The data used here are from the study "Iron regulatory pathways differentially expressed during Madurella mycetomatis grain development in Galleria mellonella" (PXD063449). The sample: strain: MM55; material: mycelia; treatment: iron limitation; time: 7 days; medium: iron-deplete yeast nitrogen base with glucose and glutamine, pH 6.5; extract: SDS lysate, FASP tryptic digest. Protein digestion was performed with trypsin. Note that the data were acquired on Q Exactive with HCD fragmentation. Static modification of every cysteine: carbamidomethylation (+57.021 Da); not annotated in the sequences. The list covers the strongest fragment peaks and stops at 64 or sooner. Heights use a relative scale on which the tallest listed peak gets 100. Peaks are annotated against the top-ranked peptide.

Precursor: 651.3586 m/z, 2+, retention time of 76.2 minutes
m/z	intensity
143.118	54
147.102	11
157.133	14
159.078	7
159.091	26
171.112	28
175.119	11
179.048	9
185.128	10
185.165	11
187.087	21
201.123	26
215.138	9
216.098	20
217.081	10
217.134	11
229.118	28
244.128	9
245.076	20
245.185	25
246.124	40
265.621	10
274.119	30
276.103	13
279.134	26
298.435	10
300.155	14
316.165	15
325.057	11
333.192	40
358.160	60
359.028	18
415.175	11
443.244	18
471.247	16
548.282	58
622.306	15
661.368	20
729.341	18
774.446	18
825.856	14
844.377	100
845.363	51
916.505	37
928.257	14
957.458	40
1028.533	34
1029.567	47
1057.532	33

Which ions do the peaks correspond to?
y2 +WK: 333.192
y4 +SQ: 548.282
y5 +I: 661.368
y6 +L: 774.446
b2 +AV: 171.112
y2-17: 316.165
y7-18^2+: 443.244
a2: 143.118
IDE internal: 358.160
IDEL internal: 471.247
imm W: 159.091

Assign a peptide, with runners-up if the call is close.
AVIDELISQWK
How sure: high
Other possibilities: none in contention

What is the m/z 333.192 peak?
The peak at m/z 333.192 is y2: the last 2 residues (WK), charge 1+.